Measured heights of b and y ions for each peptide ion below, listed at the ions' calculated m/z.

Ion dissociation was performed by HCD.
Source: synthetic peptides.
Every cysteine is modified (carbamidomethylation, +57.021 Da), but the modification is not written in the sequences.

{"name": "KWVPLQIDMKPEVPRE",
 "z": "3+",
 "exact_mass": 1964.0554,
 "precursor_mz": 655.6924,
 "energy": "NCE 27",
 "mz_values": [148.0604, 315.1815, 363.6927, 401.2143, 414.2500, 427.7402, 493.2604, 500.2827, 550.7739, 607.3159, 671.3452, 726.3781, 727.8872, 776.4136, 825.9478, 854.4730, 918.9875, 980.5564, 985.5135, 1100.5405, 1111.5969],
 "intensity_values": [28, 6, 15, 5, 23, 5, 11, 6, 3, 4, 7, 57, 3, 100, 39, 3, 29, 11, 3, 7, 6],
 "label": ["y1", "b2", "y6++", "y3", "b3", "y7++", "y8++", "y4", "y9++", "y10++", "y11++", "y6", "y12++", "y13++", "y14++", "y7", "y15++", "b8", "y8", "y9", "b9"]}

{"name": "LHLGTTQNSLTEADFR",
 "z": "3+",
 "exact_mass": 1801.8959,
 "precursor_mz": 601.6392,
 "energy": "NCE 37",
 "mz_values": [175.1190, 251.1503, 312.1792, 322.1874, 364.2343, 369.6745, 376.2085, 421.2558, 433.2299, 437.2143, 476.7460, 508.2514, 522.3035, 623.3511, 637.2940, 720.3417, 738.3417, 751.4097, 851.4258, 865.4526, 938.4578, 952.4847, 1052.5007, 1065.5687],
 "intensity_values": [11, 43, 1, 100, 15, 1, 1, 4, 1, 7, 4, 22, 8, 6, 26, 3, 71, 14, 21, 6, 9, 7, 7, 1],
 "label": ["y1", "b2", "b6++", "y2", "b3", "y6++", "b7++", "b4", "b8++", "y3", "b9++", "y4", "b5", "b6", "y5", "y13++", "y6", "b7", "y7", "b8", "y8", "b9", "y9", "b10"]}

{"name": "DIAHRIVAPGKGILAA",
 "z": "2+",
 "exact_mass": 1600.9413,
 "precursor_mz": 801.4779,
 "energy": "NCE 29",
 "mz_values": [161.0921, 229.1183, 274.1761, 300.1554, 437.2143, 438.7561, 487.2825, 572.3766, 579.8408, 593.3154, 608.3515, 651.9039, 664.8935, 687.4224, 706.3995, 721.4355, 726.4509, 743.9645, 756.9541, 797.4880, 805.4679, 876.5050, 896.5564, 1030.5792, 1158.6742, 1215.6957],
 "intensity_values": [2, 7, 5, 2, 5, 3, 2, 4, 14, 7, 61, 5, 66, 6, 8, 58, 33, 11, 59, 14, 51, 100, 2, 5, 10, 2],
 "label": ["y2", "b2", "y3", "b3", "b4", "b8++", "b9++", "y6", "b11++", "b5", "b12++", "y13++", "b13++", "y14++", "b6", "b14++", "y8", "y15++", "b15++", "y9", "b7", "b8", "y10", "b10", "b11", "b12"]}

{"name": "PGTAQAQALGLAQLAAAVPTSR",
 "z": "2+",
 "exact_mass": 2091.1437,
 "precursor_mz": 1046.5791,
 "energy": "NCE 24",
 "mz_values": [175.1190, 256.1292, 262.1510, 327.1663, 363.1987, 455.2249, 460.2514, 526.2620, 542.8091, 559.3198, 630.3569, 654.3206, 701.3940, 725.3577, 772.4312, 838.4418, 883.4996, 885.5153, 895.4632, 1008.5472, 1013.5738, 1079.5844, 1084.6110, 1197.6949, 1207.6429, 1254.7164, 1320.7271, 1367.8005, 1391.7642, 1438.8376, 1462.8013, 1533.8384, 1566.8962, 1632.9067, 1637.9333, 1765.9919],
 "intensity_values": [3, 3, 2, 5, 1, 13, 100, 12, 1, 18, 13, 12, 14, 16, 15, 24, 1, 9, 5, 11, 12, 8, 21, 6, 4, 32, 6, 15, 5, 13, 4, 6, 7, 17, 6, 1],
 "label": ["y1", "b3", "y2", "b4", "y3", "b5", "y4", "b6", "y11++", "y5", "y6", "b7", "y7", "b8", "y8", "b9", "y18++", "y9", "b10", "b11", "y10", "b12", "y11", "y12", "b13", "y13", "b14", "y14", "b15", "y15", "b16", "b17", "y16", "b18", "y17", "y18"]}

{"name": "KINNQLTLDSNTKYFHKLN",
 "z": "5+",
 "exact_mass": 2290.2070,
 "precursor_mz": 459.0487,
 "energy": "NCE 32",
 "mz_values": [133.0608, 235.6397, 242.1863, 246.1448, 299.6690, 317.1800, 356.2292, 374.2398, 411.2189, 456.2299, 470.2722, 475.2664, 493.9245, 511.2987, 525.7902, 582.8116, 598.3307, 626.3276, 658.3671, 683.8411, 711.4148, 740.3832, 790.9070, 821.4304, 949.5254, 1050.5731],
 "intensity_values": [28, 15, 12, 18, 9, 4, 24, 33, 4, 6, 19, 7, 9, 26, 17, 11, 40, 46, 16, 100, 6, 33, 9, 23, 7, 7],
 "label": ["y1", "b4++", "b2", "y2", "b5++", "y7+++", "b3", "y3", "y6++", "y11+++", "b4", "y7++", "y12+++", "y4", "y8++", "y9++", "b5", "y10++", "y5", "y11++", "b6", "y12++", "y13++", "y6", "y7", "y8"]}

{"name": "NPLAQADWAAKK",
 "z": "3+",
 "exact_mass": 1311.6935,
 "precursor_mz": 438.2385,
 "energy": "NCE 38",
 "mz_values": [147.1128, 209.1446, 212.1030, 275.2078, 302.1843, 325.1870, 346.2449, 359.6978, 395.2163, 396.2242, 417.2820, 459.2456, 494.7642, 524.2827, 595.3198, 603.3613, 718.3882, 789.4254, 917.4839, 988.5211],
 "intensity_values": [75, 7, 18, 51, 17, 35, 63, 7, 13, 19, 100, 5, 11, 7, 3, 51, 26, 36, 7, 6],
 "label": ["y1", "y4++", "b2", "y2", "y5++", "b3", "y3", "y6++", "y7++", "b4", "y4", "y8++", "y9++", "b5", "b6", "y5", "y6", "y7", "y8", "y9"]}

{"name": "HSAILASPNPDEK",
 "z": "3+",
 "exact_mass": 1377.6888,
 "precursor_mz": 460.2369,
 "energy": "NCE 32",
 "mz_values": [147.1128, 225.0982, 244.6212, 261.6554, 276.1554, 296.1353, 297.1739, 340.6899, 350.1690, 391.1823, 393.6851, 409.2194, 488.2351, 522.3035, 542.2877, 593.3406, 602.2780, 680.3726, 699.3308, 786.3629, 857.4000],
 "intensity_values": [10, 22, 3, 1, 38, 29, 2, 2, 32, 7, 4, 84, 100, 63, 2, 41, 26, 9, 60, 18, 9],
 "label": ["y1", "b2", "y4++", "b5++", "y2", "b3", "b6++", "b7++", "y6++", "y3", "y7++", "b4", "y4", "b5", "y10++", "b6", "y5", "b7", "y6", "y7", "y8"]}

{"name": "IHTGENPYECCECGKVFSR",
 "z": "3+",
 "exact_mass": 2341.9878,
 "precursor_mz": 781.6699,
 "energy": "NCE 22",
 "mz_values": [175.1190, 251.1503, 262.1510, 352.1979, 409.2194, 427.2211, 508.2878, 538.2620, 571.7577, 651.7730, 652.3049, 693.4042, 716.2943, 749.3577, 797.8260, 846.3524, 853.4349, 903.3738, 967.8951, 982.4775, 996.4059, 1041.4636, 1046.9297, 1115.4591, 1142.5082, 1302.5388, 1431.5814],
 "intensity_values": [1, 42, 1, 8, 5, 2, 2, 3, 1, 5, 6, 2, 1, 1, 1, 14, 4, 8, 3, 2, 23, 3, 100, 1, 2, 3, 2],
 "label": ["y1", "b2", "y2", "b3", "y3", "y7++", "y4", "b5", "y9++", "y10++", "b6", "y6", "y11++", "b7", "y12++", "y13++", "y7", "y14++", "y15++", "y8", "y16++", "b9", "y17++", "y18++", "y9", "y10", "y11"]}

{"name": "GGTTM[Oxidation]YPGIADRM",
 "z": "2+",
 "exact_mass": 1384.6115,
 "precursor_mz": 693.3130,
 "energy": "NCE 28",
 "mz_values": [150.0583, 216.0979, 306.1594, 317.1456, 380.1945, 421.1864, 461.7262, 464.1810, 492.2235, 535.2439, 585.7678, 605.3076, 618.7875, 627.2443, 636.2916, 662.3290, 664.8023, 724.2971, 759.3818, 894.4026, 922.4451, 965.4397, 1069.4805, 1170.5282],
 "intensity_values": [2, 2, 5, 2, 2, 5, 2, 7, 17, 3, 6, 2, 2, 9, 2, 8, 1, 1, 100, 3, 33, 1, 12, 3],
 "label": ["y1", "b3", "y2", "b4", "y7++", "y3", "y8++", "b5", "y4", "y9++", "y10++", "y5", "b12++", "b6", "y11++", "y6", "y12++", "b7", "y7", "b9", "y8", "b10", "y9", "y10"]}

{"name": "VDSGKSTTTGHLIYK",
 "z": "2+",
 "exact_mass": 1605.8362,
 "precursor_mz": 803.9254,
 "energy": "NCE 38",
 "mz_values": [147.1128, 215.1026, 302.1347, 310.1761, 359.1561, 423.2602, 487.2511, 536.2569, 536.3442, 592.7990, 673.4032, 730.4246, 754.3912, 831.4723, 932.5200, 934.4476, 1033.5676, 1071.5065, 1120.5997],
 "intensity_values": [54, 43, 9, 100, 6, 30, 9, 91, 12, 14, 9, 14, 6, 14, 16, 45, 22, 14, 45],
 "label": ["y1", "b2", "b3", "y2", "b4", "y3", "b5", "b11++", "y4", "b12++", "y5", "y6", "y14++", "y7", "y8", "b10", "y9", "b11", "y10"]}

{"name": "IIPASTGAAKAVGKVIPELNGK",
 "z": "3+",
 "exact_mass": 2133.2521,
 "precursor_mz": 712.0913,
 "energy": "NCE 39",
 "mz_values": [147.1128, 204.1343, 227.1754, 318.1772, 329.1819, 431.2613, 560.3038, 657.3566, 676.9166, 770.4407, 826.9883, 869.5091, 870.5043, 906.0229, 954.5493, 997.6041, 1054.6255, 1153.6940, 1224.7311],
 "intensity_values": [34, 29, 14, 30, 5, 16, 7, 100, 3, 19, 3, 8, 15, 7, 10, 5, 16, 7, 10],
 "label": ["y1", "y2", "b2", "y3", "y6++", "y4", "y5", "y6", "y13++", "y7", "y17++", "y8", "y18++", "y19++", "y20++", "y9", "y10", "y11", "y12"]}

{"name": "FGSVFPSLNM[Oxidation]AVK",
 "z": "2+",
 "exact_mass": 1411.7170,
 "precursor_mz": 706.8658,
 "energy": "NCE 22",
 "mz_values": [147.1128, 205.0972, 246.1812, 292.1292, 317.2183, 391.1976, 438.2364, 464.2537, 511.7706, 538.2660, 561.3048, 578.2966, 604.8208, 633.3315, 635.3188, 691.3807, 722.3508, 778.4128, 835.4349, 875.4655, 949.4778, 1022.5339, 1096.5132, 1121.6023, 1167.5503, 1208.6344, 1265.6559, 1266.6188],
 "intensity_values": [4, 3, 1, 10, 1, 21, 8, 1, 15, 27, 1, 4, 3, 1, 2, 1, 1, 4, 1, 100, 1, 33, 1, 2, 1, 1, 1, 2],
 "label": ["y1", "b2", "y2", "b3", "y3", "b4", "y8++", "y4", "y9++", "b5", "y10++", "y5", "y11++", "y12++", "b6", "y6", "b7", "y7", "b8", "y8", "b9", "y9", "b10", "y10", "b11", "y11", "y12", "b12"]}